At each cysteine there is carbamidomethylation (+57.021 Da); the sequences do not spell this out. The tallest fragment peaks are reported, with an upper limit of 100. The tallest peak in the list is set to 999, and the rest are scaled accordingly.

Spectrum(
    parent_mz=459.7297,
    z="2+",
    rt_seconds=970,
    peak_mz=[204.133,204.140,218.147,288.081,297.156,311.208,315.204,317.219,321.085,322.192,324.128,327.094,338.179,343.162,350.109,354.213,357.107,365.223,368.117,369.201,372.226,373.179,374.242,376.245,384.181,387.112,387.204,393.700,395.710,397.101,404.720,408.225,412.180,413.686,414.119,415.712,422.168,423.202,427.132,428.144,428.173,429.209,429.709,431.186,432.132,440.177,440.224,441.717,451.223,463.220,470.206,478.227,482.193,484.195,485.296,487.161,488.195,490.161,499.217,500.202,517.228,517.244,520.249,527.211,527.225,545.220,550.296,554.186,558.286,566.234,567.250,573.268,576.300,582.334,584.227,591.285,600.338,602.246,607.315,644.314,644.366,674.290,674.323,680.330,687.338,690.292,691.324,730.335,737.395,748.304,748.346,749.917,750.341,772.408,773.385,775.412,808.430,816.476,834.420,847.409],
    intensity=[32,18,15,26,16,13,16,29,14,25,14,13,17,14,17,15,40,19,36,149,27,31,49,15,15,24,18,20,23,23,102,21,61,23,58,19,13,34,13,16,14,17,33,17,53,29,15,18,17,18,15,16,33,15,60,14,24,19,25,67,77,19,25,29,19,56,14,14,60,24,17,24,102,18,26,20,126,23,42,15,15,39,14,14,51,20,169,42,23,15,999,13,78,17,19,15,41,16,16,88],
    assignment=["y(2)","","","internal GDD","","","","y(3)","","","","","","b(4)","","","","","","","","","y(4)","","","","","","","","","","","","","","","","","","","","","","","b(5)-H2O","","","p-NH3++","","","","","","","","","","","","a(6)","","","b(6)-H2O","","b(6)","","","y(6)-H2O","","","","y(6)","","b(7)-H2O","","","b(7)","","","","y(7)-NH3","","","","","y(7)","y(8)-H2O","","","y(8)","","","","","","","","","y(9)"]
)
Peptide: AVGDDSGLGK (0.99)
Mods: none; Elemental formula: C37H63N11O16; Explained intensity: 46%; From protein: Nonspecific lipid-transfer protein (CCNA_02337, A0A0H3CBU0); Measured neutral mass: 917.445 Da; Peptide ends: one end was not made by the enzyme

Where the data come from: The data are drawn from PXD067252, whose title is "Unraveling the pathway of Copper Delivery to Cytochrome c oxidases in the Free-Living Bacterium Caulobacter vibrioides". The sample was taken from Caulobacter vibrioides NA1000. Experimental condition: strain: NA1000; material: whole cells. Protease used: trypsin. Measurements were performed with timsTOF Pro as the instrument.